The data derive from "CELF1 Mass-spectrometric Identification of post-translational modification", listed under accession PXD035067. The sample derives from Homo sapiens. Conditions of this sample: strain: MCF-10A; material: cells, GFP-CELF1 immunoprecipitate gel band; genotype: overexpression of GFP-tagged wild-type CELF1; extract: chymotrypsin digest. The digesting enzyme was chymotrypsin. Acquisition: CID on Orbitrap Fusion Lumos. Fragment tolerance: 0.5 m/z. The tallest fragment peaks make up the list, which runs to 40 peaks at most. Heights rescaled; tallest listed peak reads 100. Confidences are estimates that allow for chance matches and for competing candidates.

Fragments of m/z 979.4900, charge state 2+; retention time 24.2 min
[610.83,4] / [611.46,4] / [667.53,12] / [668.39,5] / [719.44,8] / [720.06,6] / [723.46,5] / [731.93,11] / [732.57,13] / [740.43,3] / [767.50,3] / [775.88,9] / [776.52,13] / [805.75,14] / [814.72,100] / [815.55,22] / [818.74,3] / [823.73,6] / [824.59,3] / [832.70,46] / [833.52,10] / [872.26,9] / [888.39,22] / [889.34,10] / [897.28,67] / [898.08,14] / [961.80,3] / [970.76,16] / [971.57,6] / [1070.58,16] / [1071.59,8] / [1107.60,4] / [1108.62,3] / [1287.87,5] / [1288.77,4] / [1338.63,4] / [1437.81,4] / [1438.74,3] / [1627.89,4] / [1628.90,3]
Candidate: SKDPNEKRDHMVLLEF, probability 0.99
PTMs: none | Monoisotopic mass: 1956.9727 Da | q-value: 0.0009 | From protein: Green fluorescent protein (GFP, P42212) | Position in protein: 208-223 | Species: Aequorea victoria | Order not fixed by the main ion series: S1-K2, P4-E6, K7-D9, H10-M11
Labelled peaks:
[610.83,4] = ? / [611.46,4] = ? / [667.53,12] = ? / [668.39,5] = ? / [719.44,8] = b12++ / [720.06,6] = ? / [723.46,5] = ? / [731.93,11] = ? / [732.57,13] = ? / [740.43,3] = ? / [767.50,3] = ? / [775.88,9] = b13++ / [776.52,13] = ? / [805.75,14] = y13-H2O++ / [814.72,100] = y13++ / [815.55,22] = ? / [818.74,3] = ? / [823.73,6] = ? / [824.59,3] = ? / [832.70,46] = b14++ / [833.52,10] = ? / [872.26,9] = y14++ / [888.39,22] = y7 / [889.34,10] = y7 isotope / [897.28,67] = b15++ / [898.08,14] = ? / [961.80,3] = ? / [970.76,16] = precursor-H2O++ / [971.57,6] = ? / [1070.58,16] = b9 / [1071.59,8] = b9 isotope / [1107.60,4] = ? / [1108.62,3] = ? / [1287.87,5] = y10 / [1288.77,4] = y10 isotope / [1338.63,4] = b11 / [1437.81,4] = b12 / [1438.74,3] = b12 isotope / [1627.89,4] = y13 / [1628.90,3] = y13 isotope